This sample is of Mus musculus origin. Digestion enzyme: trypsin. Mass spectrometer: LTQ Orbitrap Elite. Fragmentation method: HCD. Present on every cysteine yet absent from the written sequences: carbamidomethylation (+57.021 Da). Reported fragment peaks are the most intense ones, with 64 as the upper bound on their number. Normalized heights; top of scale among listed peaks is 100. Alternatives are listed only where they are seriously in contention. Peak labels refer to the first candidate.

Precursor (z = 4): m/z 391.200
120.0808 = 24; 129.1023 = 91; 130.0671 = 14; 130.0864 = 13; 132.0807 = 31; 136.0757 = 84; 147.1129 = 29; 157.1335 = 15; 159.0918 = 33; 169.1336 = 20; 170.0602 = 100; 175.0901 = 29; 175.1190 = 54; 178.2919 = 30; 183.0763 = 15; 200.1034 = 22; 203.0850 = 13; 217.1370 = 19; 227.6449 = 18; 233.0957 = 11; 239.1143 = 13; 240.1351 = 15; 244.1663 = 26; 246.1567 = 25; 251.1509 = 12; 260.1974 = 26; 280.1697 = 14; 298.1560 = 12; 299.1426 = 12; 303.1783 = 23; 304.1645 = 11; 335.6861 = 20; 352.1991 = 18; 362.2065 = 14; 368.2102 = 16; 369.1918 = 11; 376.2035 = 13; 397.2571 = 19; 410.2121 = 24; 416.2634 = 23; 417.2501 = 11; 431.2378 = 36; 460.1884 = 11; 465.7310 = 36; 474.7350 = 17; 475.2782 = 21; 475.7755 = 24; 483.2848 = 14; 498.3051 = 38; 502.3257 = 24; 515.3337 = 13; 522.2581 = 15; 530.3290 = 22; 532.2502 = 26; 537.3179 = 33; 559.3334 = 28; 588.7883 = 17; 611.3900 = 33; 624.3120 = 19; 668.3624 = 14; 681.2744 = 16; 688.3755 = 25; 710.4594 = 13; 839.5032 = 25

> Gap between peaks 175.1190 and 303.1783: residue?
The interval measures 128.0593 and matches glutamine (Q), residue mass 128.0586.

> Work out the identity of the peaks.
175.1190 y1 +R | 303.1783 y2 +Q | 431.2378 y3 +Q | 559.3334 y4 +K | 280.1697 y4++ | 688.3755 y5 +E | 410.2121 y6++ +M | 474.7350 y7++ +E | 532.2502 y8++ +D | 588.7883 y9++ +L | 624.3120 y10++ +A | 335.6861 y5-H2O++ | 465.7310 y7-H2O++ | 298.1560 b2-NH3 | 368.2102 b3-H2O | 369.1918 b3-NH3 | 159.0918 Imm-W

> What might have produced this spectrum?
1. WKALDEMEKQQR	99%

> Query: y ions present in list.
y1, y2, y3, y4, y5, y6, y7, y8, y9 and y10.